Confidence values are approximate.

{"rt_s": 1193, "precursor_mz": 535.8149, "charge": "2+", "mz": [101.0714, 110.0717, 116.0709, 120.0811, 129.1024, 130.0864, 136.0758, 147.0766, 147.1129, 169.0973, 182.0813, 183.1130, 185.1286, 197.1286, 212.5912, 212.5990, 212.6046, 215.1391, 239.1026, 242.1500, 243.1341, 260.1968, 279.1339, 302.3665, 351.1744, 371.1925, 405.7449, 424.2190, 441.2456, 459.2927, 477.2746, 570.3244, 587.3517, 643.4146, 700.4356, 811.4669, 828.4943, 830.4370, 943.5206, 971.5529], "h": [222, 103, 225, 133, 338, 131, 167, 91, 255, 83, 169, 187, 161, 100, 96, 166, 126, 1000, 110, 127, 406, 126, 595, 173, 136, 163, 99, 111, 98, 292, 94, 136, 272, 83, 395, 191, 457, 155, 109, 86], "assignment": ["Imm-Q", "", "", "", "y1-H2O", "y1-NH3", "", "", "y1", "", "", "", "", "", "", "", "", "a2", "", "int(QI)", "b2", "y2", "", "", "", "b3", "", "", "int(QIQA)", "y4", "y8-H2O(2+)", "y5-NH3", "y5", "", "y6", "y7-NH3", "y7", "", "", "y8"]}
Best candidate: VE(me)QIQAQIK
Estimated probability: 90%
Mods: methylation on E2
Calculated mass: 1069.6132 Da
Matched intensity: 59%
Bond coverage: 7 of 8
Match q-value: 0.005
Observed mass: 1069.615 Da

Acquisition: The sample under study is from Legionella pneumophila. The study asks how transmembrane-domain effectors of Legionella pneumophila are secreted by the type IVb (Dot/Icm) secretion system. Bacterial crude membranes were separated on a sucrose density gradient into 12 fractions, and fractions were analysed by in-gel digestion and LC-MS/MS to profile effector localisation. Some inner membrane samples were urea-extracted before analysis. Digestion: trypsin. Peptides were fragmented with HCD and the spectra were recorded on Q Exactive.